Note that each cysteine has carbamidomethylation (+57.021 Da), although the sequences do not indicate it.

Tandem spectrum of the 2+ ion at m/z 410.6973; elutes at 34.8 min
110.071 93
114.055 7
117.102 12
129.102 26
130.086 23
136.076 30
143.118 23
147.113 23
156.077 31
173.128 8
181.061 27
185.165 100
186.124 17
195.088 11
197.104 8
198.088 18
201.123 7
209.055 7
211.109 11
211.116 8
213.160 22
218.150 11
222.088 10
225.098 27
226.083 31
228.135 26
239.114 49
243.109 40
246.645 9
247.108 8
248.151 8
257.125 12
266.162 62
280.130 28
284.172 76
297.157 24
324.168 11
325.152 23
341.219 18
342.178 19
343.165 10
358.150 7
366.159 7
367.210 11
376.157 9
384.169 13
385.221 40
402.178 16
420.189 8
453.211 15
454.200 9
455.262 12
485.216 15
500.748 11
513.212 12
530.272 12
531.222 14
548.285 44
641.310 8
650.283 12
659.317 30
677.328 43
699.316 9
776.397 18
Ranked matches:
1) GLGEMDAK 90%
Modified residues: none; Theoretical neutral mass: 819.3797 Da; Error: +0.5 ppm; Explained intensity: 12%; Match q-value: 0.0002; Precursor neutral mass: 819.380 Da; Order not shown by the fragments: G1-L2, E4-D6
Fragment ions:
147.113,y1
218.150,y2
650.283,y6
228.135,b3
129.102,y1-18
130.086,y1-17
201.123,y2-17
143.118,a2
402.178,precursor-17(2+)
Likely also present: LVQNVEYTHK/3 at m/z 410.89, with b2 213.160, y2 284.172, b3 341.219, y3 385.221, b4 455.262, y4 548.285, y5 677.328, y6 776.397

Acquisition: The sample was obtained from Mycobacterium tuberculosis H37Rv. Proteolysis: trypsin. Tandem mass spectra were obtained on Orbitrap Eclipse.